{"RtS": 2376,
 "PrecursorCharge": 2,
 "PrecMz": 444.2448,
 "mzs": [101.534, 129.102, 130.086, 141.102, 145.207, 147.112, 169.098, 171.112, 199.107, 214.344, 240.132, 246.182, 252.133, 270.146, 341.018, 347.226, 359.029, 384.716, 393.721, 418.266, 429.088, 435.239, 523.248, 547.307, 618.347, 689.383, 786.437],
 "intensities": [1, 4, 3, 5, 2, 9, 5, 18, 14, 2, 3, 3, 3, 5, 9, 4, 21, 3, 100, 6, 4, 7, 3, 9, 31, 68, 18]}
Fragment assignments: {"y1-H2O": 129.102, "y1-NH3": 130.086, "int. PA-CO": 141.102, "y1": 147.112, "int. PA": 169.098, "a2": 171.112, "b2": 199.107, "int. PAA": 240.132, "y2": 246.182, "b3-H2O": 252.133, "b3": 270.146, "y3": 347.226, "y8-H2O++": 384.716, "y8++": 393.721, "y4": 418.266, "precursor-H2O++": 435.239, "b6-H2O": 523.248, "y5": 547.307, "y6": 618.347, "y7": 689.383, "y8": 786.437}
Assignment: TPAAEATVK (99%)
Calculated mass: 886.4760 Da
Mass error: -1.1 ppm
Backbone bonds with an ion: 8 of 8
Protein match: DUF4232 domain-containing protein (FEAC_03240, A0A0D8FYV9)
Protein positions: 129-137
Species: Ferrimicrobium acidiphilum
Measured neutral mass: 886.475 Da
Residues the ladder does not order: none

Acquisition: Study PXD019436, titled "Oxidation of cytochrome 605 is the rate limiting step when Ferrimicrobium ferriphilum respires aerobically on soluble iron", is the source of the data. The sample was sourced from Ferrimicrobium acidiphilum DSM 19497. Conditions of this sample: strain: DSM 19497; material: cells. Cleavage enzyme: trypsin. The instrument was Orbitrap Fusion, and the fragmentation method was HCD.